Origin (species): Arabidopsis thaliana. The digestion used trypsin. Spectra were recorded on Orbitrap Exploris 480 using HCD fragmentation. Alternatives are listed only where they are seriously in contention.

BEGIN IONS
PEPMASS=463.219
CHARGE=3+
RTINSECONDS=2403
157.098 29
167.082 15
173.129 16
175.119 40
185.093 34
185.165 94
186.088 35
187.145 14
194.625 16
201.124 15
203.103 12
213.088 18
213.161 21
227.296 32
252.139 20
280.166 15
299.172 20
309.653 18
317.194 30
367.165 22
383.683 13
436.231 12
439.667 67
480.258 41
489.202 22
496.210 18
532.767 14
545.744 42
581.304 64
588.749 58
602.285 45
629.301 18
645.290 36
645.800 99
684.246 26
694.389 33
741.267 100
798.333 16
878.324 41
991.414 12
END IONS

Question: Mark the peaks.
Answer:
  157.098 a2
  167.082 b2-H2O
  175.119 y1
  185.093 b2
  194.625 y3++
  252.139 y4++
  280.166 b3-H2O
  309.653 y5++
  367.165 y6++
  489.202 y8++
  545.744 y9++
  602.285 y10++
  645.800 y11++

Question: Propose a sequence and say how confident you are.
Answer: PSLIEDDDDGRR
Reliability: near certain

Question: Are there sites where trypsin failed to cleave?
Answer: 1; cleavage was missed after R11.

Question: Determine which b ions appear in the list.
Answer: b2.

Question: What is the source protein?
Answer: Ureidoglycolate hydrolase (At2g35810, A0A654EZ82), residues 106 to 117; number of other genes with the same peptide: 1.